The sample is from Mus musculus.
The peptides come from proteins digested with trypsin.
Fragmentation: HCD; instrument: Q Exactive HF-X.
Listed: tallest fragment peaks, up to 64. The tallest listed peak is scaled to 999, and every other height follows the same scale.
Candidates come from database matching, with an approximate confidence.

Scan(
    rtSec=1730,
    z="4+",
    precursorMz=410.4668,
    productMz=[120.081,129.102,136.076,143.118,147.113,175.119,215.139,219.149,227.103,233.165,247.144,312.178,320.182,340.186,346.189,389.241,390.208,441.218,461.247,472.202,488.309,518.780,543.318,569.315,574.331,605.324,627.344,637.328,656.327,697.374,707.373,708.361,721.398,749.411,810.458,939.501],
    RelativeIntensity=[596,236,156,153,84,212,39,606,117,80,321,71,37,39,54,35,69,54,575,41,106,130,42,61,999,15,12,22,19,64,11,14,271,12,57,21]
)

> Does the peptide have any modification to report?
Nope.

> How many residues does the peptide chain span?
Peptide length = 14 residues.

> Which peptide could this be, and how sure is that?
- TAETSLPEIQKEHR (prob. 0.99)

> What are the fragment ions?
175.119 y1, 312.178 y2, 340.186 y5-H2O++, 346.189 y8+++, 441.218 y3, 461.247 y7-H2O++, 472.202 b5-H2O, 518.780 y8++, 569.315 y4, 697.374 y5, 810.458 y6, 939.501 y7

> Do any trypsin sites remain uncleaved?
1 (after K11).